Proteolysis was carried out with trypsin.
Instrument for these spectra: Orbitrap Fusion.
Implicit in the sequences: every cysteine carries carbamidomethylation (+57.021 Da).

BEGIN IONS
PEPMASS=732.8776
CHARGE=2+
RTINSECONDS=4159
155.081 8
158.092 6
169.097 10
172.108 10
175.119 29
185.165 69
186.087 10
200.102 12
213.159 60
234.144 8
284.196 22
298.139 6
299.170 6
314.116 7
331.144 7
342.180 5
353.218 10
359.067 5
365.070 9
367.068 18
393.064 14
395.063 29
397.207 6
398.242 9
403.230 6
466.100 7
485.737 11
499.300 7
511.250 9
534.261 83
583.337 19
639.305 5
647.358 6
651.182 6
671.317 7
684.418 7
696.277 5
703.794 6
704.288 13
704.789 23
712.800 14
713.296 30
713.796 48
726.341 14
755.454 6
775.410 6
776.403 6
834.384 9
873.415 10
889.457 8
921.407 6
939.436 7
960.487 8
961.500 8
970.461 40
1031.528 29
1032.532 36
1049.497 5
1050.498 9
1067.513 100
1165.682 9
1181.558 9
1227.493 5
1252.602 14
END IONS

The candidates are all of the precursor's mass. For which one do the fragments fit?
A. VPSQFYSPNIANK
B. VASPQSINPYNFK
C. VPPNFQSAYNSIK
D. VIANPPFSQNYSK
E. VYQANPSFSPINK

Candidate D.

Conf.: 99%
Matched peaks: 158.09 [AN-CO internal], 185.17 [a2], 186.09 [AN internal], 213.16 [b2], 234.14 [y2], 284.20 [b3], 299.17 [IAN internal], 342.18 [PPF internal], 397.21 [y3], 398.24 [b4], 485.74 [y8++], 511.25 [y4], 534.26 [y9++], 639.31 [y5], 671.32 [PPFSQN internal], 726.34 [y6], 873.42 [y7], 970.46 [y8], 1049.50 [y9-H2O], 1067.51 [y9], 1181.56 [y10], 1252.60 [y11]